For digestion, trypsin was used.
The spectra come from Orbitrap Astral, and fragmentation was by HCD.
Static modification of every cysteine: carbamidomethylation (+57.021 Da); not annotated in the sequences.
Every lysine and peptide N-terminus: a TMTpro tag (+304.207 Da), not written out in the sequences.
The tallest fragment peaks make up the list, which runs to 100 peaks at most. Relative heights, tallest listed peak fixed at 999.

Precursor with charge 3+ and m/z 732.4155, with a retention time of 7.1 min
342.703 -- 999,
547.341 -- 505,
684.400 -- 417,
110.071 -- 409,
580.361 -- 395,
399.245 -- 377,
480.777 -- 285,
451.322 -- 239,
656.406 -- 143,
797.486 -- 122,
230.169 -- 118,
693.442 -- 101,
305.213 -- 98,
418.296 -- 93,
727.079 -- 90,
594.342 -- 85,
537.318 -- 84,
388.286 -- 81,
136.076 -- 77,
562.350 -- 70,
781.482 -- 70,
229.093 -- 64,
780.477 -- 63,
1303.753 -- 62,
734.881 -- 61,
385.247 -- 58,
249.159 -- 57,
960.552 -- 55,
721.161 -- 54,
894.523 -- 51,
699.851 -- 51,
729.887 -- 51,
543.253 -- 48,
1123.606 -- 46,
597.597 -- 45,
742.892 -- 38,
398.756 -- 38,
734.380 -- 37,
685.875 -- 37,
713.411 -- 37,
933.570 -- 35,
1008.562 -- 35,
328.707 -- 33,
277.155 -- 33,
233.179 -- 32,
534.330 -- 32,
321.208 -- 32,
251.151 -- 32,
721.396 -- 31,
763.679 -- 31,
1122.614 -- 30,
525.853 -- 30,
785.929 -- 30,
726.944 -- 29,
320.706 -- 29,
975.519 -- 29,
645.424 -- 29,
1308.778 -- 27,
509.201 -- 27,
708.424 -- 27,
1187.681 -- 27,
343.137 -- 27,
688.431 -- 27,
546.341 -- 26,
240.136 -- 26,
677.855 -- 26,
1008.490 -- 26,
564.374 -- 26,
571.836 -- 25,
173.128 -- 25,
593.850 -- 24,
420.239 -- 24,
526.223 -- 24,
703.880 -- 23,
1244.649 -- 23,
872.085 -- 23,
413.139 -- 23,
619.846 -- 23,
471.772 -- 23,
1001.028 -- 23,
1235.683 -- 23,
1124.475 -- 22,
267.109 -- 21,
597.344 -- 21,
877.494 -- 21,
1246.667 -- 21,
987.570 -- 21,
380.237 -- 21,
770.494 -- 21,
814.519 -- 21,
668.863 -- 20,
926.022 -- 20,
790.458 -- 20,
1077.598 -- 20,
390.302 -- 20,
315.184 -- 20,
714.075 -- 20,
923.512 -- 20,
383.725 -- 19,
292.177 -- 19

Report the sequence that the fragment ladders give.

Precursor record: m/z 732.4155 | charge 3+ | neutral mass 2194.225 Da.

y series (read from the C-terminus; start 19.018, water plus a proton):
y1 451.322: +432.304 = K(+304.21)
y2 580.361: +129.039 = E
y3 693.442: +113.081 = L/I
y4 780.477: +87.035 = S
y5 894.523: +114.046 = N
y6 1008.562: +114.039 = N
y7 1122.614: +114.052 = N
y8 1235.683: +113.069 = L/I
Interval from the last y ion to the full peptide (MH+): 959.55 = a gap of unknown composition

b series, read from the N-terminus, starting from a proton (1.007):
b1 418.296: +417.289 = L/I with the terminal +304.21
b2 547.341: +129.045 = E
b3 684.400: +137.059 = H
b4 797.486: +113.086 = L/I
b5 960.552: +163.066 = Y
b7 1187.681: +227.129 = a gap, perhaps A + R, or L/I + N, or Q + V

The matched peptide reads LEHLYLNNNSIEK and has a calculated mass of 2194.224 Da. Caveat: nothing in these steps tells L from I.

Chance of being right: 0.99
Peaks accounted for:
y1+: 451.32
y2+: 580.36
y3+: 693.44
y4+: 780.48
y5+: 894.52
y6+: 1008.56
y7+: 1122.61
y8+: 1235.68
b1+: 418.30
b2+: 547.34
b3+: 684.40
b3++: 342.70
b4+: 797.49
b4++: 399.25
b5+: 960.55
b5++: 480.78
b6++: 537.32
b7+: 1187.68
b7++: 594.34
y2-H2O+: 562.35
y5-NH3+: 877.49
b5-H2O++: 471.77
b10-H2O++: 742.89
a1+: 390.30
a3+: 656.41
int(NN): 229.09
int(LY-CO): 249.16
int(HL): 251.15
int(EH): 267.11
int(LY): 277.16
int(NNN): 343.14
int(EHLY): 543.25
immonium H: 110.07
immonium Y: 136.08
intact tag: 305.21